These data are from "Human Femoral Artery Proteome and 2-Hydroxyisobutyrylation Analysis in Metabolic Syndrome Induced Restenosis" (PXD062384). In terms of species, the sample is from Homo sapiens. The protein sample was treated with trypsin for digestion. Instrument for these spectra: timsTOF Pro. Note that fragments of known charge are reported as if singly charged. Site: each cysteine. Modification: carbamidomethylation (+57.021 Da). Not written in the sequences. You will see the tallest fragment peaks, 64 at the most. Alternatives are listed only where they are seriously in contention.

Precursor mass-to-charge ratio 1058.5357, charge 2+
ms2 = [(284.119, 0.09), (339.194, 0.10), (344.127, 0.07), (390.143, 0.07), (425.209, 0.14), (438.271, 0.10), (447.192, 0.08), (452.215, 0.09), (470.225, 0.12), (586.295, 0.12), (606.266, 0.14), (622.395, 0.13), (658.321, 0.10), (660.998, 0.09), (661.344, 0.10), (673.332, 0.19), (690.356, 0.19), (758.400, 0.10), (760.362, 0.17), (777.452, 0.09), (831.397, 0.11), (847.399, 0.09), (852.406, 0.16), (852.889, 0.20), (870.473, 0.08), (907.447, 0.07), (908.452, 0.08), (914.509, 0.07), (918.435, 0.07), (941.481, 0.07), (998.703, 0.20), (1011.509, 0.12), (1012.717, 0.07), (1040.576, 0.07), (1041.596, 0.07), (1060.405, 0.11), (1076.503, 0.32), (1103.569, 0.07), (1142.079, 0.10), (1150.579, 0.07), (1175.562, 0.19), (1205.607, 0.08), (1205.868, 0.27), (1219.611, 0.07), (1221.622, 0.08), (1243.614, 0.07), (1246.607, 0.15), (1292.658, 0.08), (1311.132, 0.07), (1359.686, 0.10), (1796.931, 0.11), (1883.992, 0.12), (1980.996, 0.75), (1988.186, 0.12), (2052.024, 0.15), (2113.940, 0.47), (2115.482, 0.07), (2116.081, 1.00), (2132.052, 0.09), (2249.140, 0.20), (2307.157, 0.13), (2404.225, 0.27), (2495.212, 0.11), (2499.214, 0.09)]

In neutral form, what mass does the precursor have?
It is 2115.057 Da, since (m/z − 1.00728) × 2 gives that value.

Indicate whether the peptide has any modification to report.
No, none to report.

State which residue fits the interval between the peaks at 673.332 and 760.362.
The gap comes to 87.030. The residue that fits is serine (S), residue mass 87.032.

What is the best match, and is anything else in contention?
TMSPIQVLAVTGSASSPEQGR
Conf.: secure

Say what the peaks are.
y5+ = 586.295 | y6+ = 673.332 | y7+ = 760.362 | y8+ = 831.397 | y9+ = 918.435 | y11+ = 1076.503 | y12+ = 1175.562 | y13+ = 1246.607 | y14+ = 1359.686 | y18+ = 1796.931 | y19+ = 1883.992 | b6+ = 658.321 | b8+ = 870.473 | b10+ = 1040.576 | prec+ = 2116.081 | internal PIQV = 438.271 | internal PIQVLA = 622.395